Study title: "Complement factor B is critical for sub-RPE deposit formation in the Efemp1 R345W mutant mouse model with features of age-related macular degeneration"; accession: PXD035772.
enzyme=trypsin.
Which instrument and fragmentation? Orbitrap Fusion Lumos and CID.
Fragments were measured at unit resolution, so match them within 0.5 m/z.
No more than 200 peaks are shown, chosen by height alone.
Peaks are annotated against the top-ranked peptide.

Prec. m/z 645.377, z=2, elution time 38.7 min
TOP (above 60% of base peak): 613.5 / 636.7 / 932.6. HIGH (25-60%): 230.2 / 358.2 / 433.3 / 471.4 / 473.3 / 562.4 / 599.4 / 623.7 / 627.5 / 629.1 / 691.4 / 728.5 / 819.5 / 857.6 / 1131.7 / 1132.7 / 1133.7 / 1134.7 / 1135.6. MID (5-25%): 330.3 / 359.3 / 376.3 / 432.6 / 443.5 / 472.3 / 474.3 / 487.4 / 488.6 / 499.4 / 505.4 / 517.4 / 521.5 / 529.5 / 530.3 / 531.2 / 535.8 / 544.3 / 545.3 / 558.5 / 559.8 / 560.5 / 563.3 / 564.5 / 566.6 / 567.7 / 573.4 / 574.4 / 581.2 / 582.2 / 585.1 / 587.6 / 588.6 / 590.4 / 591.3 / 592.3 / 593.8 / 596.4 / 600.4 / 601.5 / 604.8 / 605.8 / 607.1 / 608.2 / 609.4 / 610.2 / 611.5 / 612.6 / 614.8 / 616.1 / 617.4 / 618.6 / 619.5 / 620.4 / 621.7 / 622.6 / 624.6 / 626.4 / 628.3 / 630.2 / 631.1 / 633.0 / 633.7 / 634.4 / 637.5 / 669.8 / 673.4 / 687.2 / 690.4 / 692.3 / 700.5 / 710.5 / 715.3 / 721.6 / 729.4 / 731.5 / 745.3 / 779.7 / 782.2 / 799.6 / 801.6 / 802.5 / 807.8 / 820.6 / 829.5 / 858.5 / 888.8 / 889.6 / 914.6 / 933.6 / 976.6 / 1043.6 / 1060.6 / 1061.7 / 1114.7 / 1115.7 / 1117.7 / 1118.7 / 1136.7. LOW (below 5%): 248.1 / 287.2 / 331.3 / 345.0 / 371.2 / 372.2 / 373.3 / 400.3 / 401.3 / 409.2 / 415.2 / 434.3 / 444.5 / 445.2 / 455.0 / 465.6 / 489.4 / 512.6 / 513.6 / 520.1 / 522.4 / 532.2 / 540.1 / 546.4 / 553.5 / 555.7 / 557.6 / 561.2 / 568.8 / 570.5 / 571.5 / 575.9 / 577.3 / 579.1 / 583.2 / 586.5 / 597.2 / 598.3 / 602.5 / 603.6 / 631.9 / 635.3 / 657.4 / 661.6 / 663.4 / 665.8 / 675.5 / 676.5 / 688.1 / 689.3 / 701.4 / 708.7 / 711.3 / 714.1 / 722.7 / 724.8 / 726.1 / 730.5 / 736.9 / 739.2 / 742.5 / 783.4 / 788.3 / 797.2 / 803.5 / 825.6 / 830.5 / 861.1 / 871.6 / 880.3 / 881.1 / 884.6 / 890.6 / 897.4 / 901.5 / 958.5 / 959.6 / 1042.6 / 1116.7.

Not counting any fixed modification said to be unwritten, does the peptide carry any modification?
Yes. Modification entry: a TMT 6/10/11-plex tag on the N-terminus and a TMT 6/10/11-plex tag on K7.

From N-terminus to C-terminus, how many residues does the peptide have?
The peptide is 7 residues long.

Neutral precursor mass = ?
By the relation M = (m/z − 1.00728) × 2, M is 1288.739 Da.

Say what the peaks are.
376.3,y1 +K[+229.1629]
433.3,y2 +G
562.4,y3 +E
691.4,y4 +E
819.5,y5 +Q
932.6,y6 +L
358.2,b1 +[+229.1629]-Q
471.4,b2 +L
599.4,b3 +Q
728.5,b4 +E
857.6,b5 +E
673.4,y4-H2O
802.5,y5-NH3
330.3,a1
443.5,a2
571.5,a3
914.6,b6 or y6-H2O
636.7,precursor-H2O++
434.3,y2 13C
472.3,b2 13C
563.3,y3 13C
600.4,b3 13C
692.3,y4 13C
729.4,b4 13C
803.5,y5-NH3 13C
820.6,y5 13C
858.5,b5 13C
933.6,y6 13C

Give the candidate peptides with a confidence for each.
[+229.1629]-QLQEEGK[+229.1629] 0.99